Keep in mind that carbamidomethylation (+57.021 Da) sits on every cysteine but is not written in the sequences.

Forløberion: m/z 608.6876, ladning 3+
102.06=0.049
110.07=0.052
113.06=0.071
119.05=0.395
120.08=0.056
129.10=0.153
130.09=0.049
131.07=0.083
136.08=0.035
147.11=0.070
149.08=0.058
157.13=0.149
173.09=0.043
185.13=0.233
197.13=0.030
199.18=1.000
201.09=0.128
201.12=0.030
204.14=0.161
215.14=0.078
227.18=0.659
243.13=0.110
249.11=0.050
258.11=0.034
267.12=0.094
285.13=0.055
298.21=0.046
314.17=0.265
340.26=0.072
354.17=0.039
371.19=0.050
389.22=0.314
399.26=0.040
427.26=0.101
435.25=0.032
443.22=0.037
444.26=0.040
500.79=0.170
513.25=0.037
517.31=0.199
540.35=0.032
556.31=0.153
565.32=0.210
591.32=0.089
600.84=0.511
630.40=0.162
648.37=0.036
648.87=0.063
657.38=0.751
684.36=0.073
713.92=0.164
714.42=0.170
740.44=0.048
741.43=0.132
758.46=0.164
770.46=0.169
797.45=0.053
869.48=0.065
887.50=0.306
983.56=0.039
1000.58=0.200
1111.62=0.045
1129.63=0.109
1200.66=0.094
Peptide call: [Acetyl]-NKILLAELEQLKGQGK (0.85) or NK[Acetyl]ILLAELEQLKGQGK (0.05)
Positional isomers that this scan does not fully resolve.
Mass error: -5.8 ppm; Bond coverage: 13 of 15; Source protein: Vimentin (VIM, P08670); Precursor neutral mass: 1823.041 Da; Order taken from the database: N1-K2, G13-Q14
Marked peaks under the best match: 102.06 immonium E, 129.10 y1-H2O+, 130.09 y1-NH3+, 147.11 y1+, 157.13 int(LA-CO), 173.09 int(AE-CO), 185.13 int(LA), 199.18 int(IL-CO), 201.09 int(AE), 204.14 y2+, 215.14 int(EL-CO), 227.18 int(IL), 243.13 int(EL), 258.11 int(EQ), 298.21 int(LLA), 314.17 int(LAE), 340.26 int(ILL), 389.22 y4+, 427.26 int(LLAE), 435.25 y8-H2O++, 443.22 int(AELE), 444.26 y8++, 500.79 y9++, 517.31 y5+, 556.31 y10-H2O++, 565.32 y10++, 600.84 y11++, 630.40 y6+, 648.37 y12-H2O++, 648.87 y12-NH3++, 657.38 y12++, 713.92 y13++, 714.42 y13++ M+1, 741.43 y7-NH3+, 758.46 y7+, 770.46 y14++, 869.48 y8-H2O+, 887.50 y8+, 983.56 y9-NH3+, 1000.58 y9+, 1111.62 y10-H2O+, 1129.63 y10+, 1200.66 y11+

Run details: Biological source: Homo sapiens. Conditions of this sample: material: cell line; strain: IOSE397. Fragmentation was done with HCD.